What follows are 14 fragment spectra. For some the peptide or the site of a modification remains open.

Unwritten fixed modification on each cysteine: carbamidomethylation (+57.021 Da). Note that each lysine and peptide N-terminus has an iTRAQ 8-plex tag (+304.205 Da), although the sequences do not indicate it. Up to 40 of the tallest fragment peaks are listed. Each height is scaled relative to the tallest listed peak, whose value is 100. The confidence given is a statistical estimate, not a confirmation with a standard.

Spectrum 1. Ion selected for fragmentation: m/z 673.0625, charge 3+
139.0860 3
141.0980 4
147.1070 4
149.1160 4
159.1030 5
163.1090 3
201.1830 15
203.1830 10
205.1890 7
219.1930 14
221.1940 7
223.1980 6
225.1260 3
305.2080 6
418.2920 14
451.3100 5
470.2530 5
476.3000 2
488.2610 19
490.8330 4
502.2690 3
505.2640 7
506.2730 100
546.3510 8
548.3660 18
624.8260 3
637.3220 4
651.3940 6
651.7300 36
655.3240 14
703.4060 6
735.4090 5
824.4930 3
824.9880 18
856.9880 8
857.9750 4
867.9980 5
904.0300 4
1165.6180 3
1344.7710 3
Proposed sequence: LQM[Oxidation]QSEKPK - moderate
Marked peaks: 451.3100 y1, 548.3660 y2, 490.8330 y3^2, 418.2920 b1, 546.3510 b2, 735.4090 b7^2, 651.7300 p-CH4SO^3, 305.2080 cleaved tag

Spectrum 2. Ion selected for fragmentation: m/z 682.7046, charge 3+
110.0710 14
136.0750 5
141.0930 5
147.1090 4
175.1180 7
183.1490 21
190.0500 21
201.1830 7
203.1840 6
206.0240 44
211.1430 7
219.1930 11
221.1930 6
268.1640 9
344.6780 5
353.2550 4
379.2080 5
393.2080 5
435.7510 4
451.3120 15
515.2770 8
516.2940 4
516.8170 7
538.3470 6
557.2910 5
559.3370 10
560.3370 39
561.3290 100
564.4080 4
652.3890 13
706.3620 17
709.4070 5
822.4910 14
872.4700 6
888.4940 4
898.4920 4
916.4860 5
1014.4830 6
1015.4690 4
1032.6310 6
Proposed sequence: SSGTS[Phospho]PLPLGINSK - moderate; else SSGT[Phospho]SPLPLGINSK - very low; else SS[Phospho]GTSPLPLGINSK - very low; else S[Phospho]SGTSPLPLGINSK - very low
Marked peaks under the best match: 451.3120 y1, 538.3470 y2, 652.3890 y3, 822.4910 y5, 1032.6310 y7, 516.8170 y7^2, 1014.4830 b7, 706.3620 b5-H3PO4, 916.4860 b7-H3PO4

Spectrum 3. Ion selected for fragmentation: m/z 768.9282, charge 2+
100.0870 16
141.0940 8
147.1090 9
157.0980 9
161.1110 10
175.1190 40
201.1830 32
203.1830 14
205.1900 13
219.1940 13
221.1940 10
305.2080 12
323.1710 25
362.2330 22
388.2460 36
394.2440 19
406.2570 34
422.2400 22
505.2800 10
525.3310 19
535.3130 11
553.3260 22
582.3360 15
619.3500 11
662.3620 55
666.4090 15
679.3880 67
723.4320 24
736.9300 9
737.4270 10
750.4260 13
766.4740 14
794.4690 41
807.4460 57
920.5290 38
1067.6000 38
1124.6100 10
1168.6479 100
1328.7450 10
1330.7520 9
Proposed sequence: TFLGAPPQVM[Oxidation]R - high
Error: -1.2 ppm
Marked peaks: 175.1190 y1, 406.2570 b1, 553.3260 b2, 666.4090 b3, 723.4320 b4, 794.4690 b5, 582.3360 y5-CH4SO, 679.3880 y6-CH4SO, 750.4260 y7-CH4SO, 807.4460 y8-CH4SO, 920.5290 y9-CH4SO, 1067.6000 y10-CH4SO, 535.3130 b2-H2O, 525.3310 a2, 766.4740 a5, 736.9300 p-CH4SO^2, 323.1710 int(PPQ), 422.2400 int(PPQV), 737.4270 p-CH4SO^2 13C

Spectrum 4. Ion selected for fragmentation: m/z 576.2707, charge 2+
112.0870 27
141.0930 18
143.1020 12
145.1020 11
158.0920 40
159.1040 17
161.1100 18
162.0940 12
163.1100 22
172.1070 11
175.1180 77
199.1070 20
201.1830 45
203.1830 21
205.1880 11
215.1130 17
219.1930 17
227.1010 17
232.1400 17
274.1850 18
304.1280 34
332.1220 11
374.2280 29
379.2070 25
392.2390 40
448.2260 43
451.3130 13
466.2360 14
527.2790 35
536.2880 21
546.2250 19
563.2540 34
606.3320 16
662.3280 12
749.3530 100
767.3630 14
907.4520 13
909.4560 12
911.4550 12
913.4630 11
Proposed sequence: SVDS[Phospho]FGR - high
Error: -5.0 ppm
Marked peaks: 175.1180 y1, 232.1400 y2, 379.2070 y3, 392.2390 b1, 606.3320 b3, 158.0920 y1-NH3, 215.1130 y2-NH3, 448.2260 y4-H3PO4, 563.2540 y5-H3PO4, 662.3280 y6-H3PO4, 527.2790 p-H3PO4^2, 112.0870 imm(R-NH3)

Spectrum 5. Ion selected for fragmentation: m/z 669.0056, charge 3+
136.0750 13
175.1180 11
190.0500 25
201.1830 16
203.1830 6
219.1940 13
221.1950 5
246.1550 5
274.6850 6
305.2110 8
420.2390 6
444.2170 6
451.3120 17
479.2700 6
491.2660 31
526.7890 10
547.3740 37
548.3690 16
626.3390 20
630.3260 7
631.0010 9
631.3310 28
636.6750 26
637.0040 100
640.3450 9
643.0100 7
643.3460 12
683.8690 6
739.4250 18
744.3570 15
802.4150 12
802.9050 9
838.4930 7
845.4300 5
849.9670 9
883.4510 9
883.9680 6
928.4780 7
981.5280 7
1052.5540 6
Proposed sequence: SSFLVSSDYS[Phospho]PK - low; else SSFLVSS[Phospho]DYSPK - very low; else SSFLVS[Phospho]SDYSPK - very low; else SSFLVSSDY[Phospho]SPK - very low
Marked peaks under the best match: 451.3120 y1, 548.3690 y2, 274.6850 y2^2, 479.2700 b2, 626.3390 b3, 739.4250 b4, 838.4930 b5, 136.0750 imm(Y), 305.2110 cleaved tag

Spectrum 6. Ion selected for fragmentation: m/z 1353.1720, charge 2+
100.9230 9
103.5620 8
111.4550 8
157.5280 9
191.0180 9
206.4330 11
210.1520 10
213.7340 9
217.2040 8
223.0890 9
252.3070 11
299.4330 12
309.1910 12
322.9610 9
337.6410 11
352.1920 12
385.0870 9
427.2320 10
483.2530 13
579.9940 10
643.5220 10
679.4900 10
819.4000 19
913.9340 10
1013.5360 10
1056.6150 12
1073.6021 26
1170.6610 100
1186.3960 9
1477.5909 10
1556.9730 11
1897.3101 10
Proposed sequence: no peptide assigned

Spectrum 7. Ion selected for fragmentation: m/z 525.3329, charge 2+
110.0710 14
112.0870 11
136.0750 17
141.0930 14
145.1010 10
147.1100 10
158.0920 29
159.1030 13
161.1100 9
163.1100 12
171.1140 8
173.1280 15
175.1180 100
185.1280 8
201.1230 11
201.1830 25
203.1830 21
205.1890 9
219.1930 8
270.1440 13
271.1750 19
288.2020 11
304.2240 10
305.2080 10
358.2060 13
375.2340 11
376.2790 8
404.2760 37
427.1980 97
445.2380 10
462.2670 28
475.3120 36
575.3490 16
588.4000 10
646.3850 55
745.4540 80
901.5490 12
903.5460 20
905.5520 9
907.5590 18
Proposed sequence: VLASSLR - moderate
Marked peaks: 175.1180 y1, 288.2020 y2, 375.2340 y3, 462.2670 y4, 646.3850 y6, 404.2760 b1, 588.4000 b3, 158.0920 y1-NH3, 271.1750 y2-NH3, 358.2060 y3-NH3, 445.2380 y4-NH3, 112.0870 imm(R-NH3)

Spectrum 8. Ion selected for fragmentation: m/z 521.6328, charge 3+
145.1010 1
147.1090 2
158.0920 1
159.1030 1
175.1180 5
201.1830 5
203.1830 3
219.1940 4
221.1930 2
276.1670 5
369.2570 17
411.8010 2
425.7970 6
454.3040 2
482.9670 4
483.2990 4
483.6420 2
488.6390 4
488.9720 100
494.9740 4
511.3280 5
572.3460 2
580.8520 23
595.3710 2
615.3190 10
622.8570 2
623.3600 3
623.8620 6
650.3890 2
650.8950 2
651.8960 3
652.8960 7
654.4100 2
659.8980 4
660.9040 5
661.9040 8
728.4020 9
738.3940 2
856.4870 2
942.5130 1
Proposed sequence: KIGNVS[Phospho]TR - high
Error: -2.4 ppm
Marked peaks: 175.1180 y1, 276.1670 y2, 369.2570 b1^2, 425.7970 b2^2, 454.3040 b3^2, 511.3280 b4^2, 158.0920 y1-NH3, 615.3190 y6-H3PO4, 728.4020 y7-H3PO4, 595.3710 b6-H3PO4^2, 488.9720 p-H3PO4^3

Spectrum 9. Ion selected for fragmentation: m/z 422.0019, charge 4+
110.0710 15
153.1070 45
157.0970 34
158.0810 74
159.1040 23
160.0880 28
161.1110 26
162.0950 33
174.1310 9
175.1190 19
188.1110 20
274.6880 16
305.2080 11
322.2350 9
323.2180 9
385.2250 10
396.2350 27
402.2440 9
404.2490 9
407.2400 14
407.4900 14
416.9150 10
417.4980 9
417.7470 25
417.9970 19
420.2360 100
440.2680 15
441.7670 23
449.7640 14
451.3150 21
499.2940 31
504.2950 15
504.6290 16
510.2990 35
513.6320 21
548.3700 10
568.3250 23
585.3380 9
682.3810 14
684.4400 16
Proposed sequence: DLNRLNRPLNR - moderate
Marked peaks: 175.1190 y1, 402.2440 y3, 499.2940 y4, 385.2250 y6^2, 441.7670 y7^2, 420.2360 b1, 396.2350 b7^3, 504.2950 b10^3, 568.3250 y9-NH3^2, 585.3380 b7-NH3^2, 417.4980 p-H2O^4, 417.7470 p-NH3^4, 417.9970 p-NH3^4 13C, 504.6290 b10^3 13C

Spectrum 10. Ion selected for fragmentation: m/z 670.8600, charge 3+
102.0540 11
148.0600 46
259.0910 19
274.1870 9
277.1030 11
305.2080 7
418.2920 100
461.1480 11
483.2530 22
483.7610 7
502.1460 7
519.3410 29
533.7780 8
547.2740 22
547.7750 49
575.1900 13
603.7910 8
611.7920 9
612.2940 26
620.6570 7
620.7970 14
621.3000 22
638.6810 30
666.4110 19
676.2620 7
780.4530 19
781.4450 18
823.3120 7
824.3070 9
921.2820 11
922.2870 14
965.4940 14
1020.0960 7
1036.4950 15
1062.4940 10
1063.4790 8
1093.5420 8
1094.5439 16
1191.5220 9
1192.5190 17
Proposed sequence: unidentified

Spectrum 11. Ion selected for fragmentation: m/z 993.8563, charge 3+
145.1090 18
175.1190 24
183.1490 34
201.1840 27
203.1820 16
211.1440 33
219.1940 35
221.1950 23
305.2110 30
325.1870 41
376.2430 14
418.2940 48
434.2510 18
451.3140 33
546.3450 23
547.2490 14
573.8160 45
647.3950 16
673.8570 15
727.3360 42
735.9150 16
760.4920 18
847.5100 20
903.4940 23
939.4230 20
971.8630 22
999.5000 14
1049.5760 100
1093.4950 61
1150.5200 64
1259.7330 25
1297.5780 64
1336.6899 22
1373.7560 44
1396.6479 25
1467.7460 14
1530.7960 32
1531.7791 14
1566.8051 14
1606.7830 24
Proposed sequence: unassigned

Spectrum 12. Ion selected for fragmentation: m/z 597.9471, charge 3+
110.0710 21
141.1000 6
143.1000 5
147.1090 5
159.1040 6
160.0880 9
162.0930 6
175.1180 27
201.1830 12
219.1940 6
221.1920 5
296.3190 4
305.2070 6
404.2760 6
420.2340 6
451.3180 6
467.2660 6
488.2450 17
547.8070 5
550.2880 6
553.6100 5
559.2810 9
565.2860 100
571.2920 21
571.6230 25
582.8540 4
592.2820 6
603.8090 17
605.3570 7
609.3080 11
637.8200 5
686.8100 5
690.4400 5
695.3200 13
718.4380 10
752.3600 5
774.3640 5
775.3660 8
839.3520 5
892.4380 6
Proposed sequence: VSGGLHDDHS[Phospho]IDR - moderate
Marked peaks: 175.1180 y1, 404.2760 b1, 605.3570 b4, 718.4380 b5, 695.3200 b10^2, 609.3080 y5-H3PO4, 839.3520 y7-H3PO4, 690.4400 a5, 565.2860 p-H3PO4^3, 592.2820 p-NH3^3, 110.0710 imm(H)

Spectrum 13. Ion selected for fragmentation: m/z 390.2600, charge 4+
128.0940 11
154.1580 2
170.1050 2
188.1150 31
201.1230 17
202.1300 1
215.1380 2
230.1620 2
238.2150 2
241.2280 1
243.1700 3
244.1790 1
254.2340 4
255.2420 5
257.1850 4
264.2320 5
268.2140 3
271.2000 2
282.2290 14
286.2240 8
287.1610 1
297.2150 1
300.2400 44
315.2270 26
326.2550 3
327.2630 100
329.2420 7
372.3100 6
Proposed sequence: not identified

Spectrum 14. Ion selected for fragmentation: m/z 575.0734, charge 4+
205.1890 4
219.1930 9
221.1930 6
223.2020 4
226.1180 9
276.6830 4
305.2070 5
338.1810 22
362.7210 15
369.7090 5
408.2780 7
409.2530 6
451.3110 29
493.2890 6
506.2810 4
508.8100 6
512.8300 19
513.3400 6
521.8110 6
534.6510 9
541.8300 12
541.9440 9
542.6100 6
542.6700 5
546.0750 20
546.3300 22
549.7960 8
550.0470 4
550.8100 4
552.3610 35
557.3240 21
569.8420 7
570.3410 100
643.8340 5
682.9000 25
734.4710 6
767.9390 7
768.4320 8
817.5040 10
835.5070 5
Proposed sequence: TSVKDPQTS[Phospho]LTK - moderate; else TSVKDPQT[Phospho]SLTK - very low
Marked peaks under the best match: 451.3110 y1, 552.3610 y2, 276.6830 y2^2, 493.2890 b2, 512.8300 b4^2, 570.3410 b5^2, 682.9000 b7^2, 734.4710 y4-H3PO4, 835.5070 y5-H3PO4, 767.9390 b9-H3PO4^2, 226.1180 int(PQ)

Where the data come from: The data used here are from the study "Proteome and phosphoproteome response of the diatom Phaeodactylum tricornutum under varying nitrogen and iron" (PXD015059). The biological material was derived from Phaeodactylum tricornutum. The diatom Phaeodactylum tricornutum was grown under varying iron levels over a diel cycle, or under short-term nitrogen changes with different nitrogen sources. The proteome and phosphoproteome were profiled with iTRAQ labelling to find phosphorylation changes tied to nutrient status. The digestion used trypsin. Acquired on LTQ Orbitrap Velos.